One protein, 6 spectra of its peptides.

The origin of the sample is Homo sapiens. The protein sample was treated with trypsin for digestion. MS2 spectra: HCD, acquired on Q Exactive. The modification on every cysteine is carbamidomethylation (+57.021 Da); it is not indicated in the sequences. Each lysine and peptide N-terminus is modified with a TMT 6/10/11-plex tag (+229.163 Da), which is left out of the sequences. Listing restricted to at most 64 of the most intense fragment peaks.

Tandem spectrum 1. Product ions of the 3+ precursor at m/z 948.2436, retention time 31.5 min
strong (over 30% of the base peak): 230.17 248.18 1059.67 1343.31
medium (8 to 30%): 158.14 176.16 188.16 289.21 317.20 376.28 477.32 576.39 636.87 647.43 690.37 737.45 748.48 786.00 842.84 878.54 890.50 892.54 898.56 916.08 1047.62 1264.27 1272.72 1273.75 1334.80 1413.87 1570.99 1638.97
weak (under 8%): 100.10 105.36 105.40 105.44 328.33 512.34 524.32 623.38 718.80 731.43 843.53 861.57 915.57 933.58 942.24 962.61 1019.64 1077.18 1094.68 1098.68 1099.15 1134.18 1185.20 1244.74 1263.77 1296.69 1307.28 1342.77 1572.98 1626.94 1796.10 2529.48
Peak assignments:
376.28  y1
477.32  y2
576.39  y3
647.43  y4
748.48  y5
861.57  y6
962.61  y7
1059.67  y8
1570.99  y11
786.00  y11++
1796.10  y14
898.56  y14++
1077.18  y15++
1263.77  y18++
317.20  b1
690.37  b4
1047.62  b5
524.32  b5++
1272.72  b8
636.87  b8++
892.54  b11++
1134.18  b16++
289.21  a1
1244.74  a8
942.24  p-H2O+++
731.43  int. PFEK
737.45  int. PGAPGK
230.17  intact tag
1264.27  y18++ isotope
Best match: SPFEKPGAPGKPTITAVTK
Estimated probability: 0.99

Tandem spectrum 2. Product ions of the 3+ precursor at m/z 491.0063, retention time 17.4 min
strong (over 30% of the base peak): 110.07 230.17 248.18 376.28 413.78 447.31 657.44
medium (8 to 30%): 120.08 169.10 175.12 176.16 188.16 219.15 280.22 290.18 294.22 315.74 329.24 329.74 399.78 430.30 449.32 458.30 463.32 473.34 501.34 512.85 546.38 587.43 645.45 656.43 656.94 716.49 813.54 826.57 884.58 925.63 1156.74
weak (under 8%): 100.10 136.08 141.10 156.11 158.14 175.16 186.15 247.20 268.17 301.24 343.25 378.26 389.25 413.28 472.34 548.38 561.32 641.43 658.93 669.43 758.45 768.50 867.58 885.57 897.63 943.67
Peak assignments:
376.28  y1
447.31  y2
546.38  y3
645.45  y4
716.49  y5
813.54  y6
884.58  y7
587.43  b1
294.22  b1++
329.74  b2++
378.26  b3++
826.57  b4
413.78  b4++
925.63  b5
463.32  b5++
512.85  b6++
548.38  b7++
897.63  a5
268.17  int. PAV
230.17  intact tag
Best match: KAPAVVAK
Estimated probability: 0.99

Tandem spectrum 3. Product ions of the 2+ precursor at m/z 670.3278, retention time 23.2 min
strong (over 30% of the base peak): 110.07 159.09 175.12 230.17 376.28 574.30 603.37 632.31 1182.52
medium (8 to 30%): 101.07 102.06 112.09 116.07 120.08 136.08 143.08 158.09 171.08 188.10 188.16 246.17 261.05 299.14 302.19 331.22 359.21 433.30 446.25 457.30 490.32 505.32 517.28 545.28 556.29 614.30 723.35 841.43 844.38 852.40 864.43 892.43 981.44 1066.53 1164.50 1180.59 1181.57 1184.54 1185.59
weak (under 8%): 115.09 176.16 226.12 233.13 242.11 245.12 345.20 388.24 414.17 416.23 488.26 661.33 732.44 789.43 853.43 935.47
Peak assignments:
175.12  y1
852.40  y7
981.44  y8
359.21  b1
488.26  b2
545.28  b3
632.31  b4
892.43  b6
158.09  y1-NH3
245.12  y2-NH3
614.30  b4-H2O
331.22  a1
517.28  a3
864.43  a6
661.33  p-H2O++
242.11  int. GSP
102.06  Imm-E
112.09  Imm-R-NH3
136.08  Imm-Y
159.09  Imm-W
230.17  intact tag
Best match: EEGSPYWSR
Estimated probability: 0.99

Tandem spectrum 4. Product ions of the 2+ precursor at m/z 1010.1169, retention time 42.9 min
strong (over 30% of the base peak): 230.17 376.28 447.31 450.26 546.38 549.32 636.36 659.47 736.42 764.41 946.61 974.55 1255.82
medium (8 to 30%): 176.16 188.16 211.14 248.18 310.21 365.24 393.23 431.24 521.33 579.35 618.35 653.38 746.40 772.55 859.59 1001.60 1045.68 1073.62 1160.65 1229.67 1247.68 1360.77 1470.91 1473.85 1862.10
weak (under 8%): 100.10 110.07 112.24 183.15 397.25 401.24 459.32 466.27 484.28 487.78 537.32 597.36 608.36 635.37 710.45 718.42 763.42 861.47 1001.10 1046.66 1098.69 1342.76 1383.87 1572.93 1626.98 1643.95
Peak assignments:
376.28  y1
447.31  y2
546.38  y3
659.47  y4
772.55  y5
859.59  y6
946.61  y7
1045.68  y8
1255.82  y10
1383.87  y11
1470.91  y12
393.23  b1
450.26  b2
549.32  b3
636.36  b4
764.41  b5
861.47  b6
974.55  b7
1073.62  b8
1160.65  b9
1247.68  b10
1360.77  b11
1473.85  b12
1572.93  b13
1643.95  b14
618.35  b4-H2O
746.40  b5-H2O
1229.67  b10-H2O
1342.76  b11-H2O
365.24  a1
521.33  a3
608.36  a4
736.42  a5
1001.10  p-H2O++
1001.60  p-NH3++
183.15  int. PL-CO
211.14  int. PL
310.21  int. PLV
397.25  int. PLVS
401.24  int. SSII
597.36  int. PLVSSI
230.17  intact tag
Best match: YGVSQPLVSSIIVAK
Estimated probability: 0.99

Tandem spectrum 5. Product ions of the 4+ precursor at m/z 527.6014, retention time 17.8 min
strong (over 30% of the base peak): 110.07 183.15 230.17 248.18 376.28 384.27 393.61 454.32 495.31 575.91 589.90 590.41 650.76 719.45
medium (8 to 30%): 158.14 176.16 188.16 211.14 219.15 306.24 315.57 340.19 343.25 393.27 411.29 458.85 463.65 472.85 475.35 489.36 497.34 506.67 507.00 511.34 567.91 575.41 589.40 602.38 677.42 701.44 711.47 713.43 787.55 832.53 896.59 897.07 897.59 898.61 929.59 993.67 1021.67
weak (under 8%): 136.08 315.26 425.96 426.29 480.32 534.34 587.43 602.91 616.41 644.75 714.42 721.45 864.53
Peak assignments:
376.28  y1
489.36  y2
590.41  y3
719.45  y4
832.53  y5
929.59  y6
587.43  b1
472.85  b2++
315.57  b2+++
589.90  b4++
393.61  b4+++
425.96  b5+++
463.65  b6+++
506.67  b7+++
701.44  y4-H2O
183.15  int. PI-CO
211.14  int. PI
340.19  int. PIE
110.07  Imm-H
230.17  intact tag
426.29  b5+++ isotope
507.00  b7+++ isotope
Best match: KKPHPIETLK
Estimated probability: 0.99

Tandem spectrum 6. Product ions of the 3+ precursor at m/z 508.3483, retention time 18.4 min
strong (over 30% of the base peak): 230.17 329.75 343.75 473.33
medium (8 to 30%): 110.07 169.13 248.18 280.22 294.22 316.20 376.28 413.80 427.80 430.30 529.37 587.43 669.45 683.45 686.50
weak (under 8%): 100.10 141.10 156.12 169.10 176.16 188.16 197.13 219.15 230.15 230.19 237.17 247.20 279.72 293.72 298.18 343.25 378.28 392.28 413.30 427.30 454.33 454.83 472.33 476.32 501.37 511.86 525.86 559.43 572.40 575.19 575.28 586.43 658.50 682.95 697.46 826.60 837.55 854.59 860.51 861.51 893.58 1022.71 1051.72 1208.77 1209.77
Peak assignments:
376.28  y1
473.33  y2
237.17  y2++
572.40  y3
669.45  y4
837.55  y6
587.43  b1
294.22  b1++
686.50  b2
343.75  b2++
392.28  b3++
854.59  b4
427.80  b4++
476.32  b5++
525.86  b6++
559.43  a1
658.50  a2
826.60  a4
141.10  int. PA-CO
169.10  int. PA
169.13  int. VP-CO
197.13  int. VP
230.17  intact tag
Best match: KVPAPVPK
Estimated probability: 0.99

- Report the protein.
  Titin (TTN, Q8WZ42).